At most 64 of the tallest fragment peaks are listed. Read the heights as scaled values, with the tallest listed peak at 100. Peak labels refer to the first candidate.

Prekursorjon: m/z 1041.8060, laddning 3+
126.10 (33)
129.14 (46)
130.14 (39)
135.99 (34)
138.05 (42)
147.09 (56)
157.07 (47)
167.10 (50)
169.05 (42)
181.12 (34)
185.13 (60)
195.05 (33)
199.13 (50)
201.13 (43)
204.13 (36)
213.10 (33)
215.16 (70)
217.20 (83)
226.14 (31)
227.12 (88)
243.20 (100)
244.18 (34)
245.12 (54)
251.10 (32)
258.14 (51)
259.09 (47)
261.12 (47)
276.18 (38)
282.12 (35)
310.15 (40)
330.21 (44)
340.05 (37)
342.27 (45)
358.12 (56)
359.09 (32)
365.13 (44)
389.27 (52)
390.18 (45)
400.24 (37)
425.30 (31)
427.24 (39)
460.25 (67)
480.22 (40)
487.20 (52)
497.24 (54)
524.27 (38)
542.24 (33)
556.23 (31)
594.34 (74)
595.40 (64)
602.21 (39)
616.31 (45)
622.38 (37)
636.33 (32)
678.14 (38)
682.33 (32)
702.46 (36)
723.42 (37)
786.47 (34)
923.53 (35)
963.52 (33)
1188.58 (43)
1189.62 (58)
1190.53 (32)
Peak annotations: nothing assigned
Ranking: not identified
Observed mass: 3122.396 Da

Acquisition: Source species: Mus musculus. MS instrument: Orbitrap Fusion Lumos. MS2 resolution: low (0.5 m/z tolerance).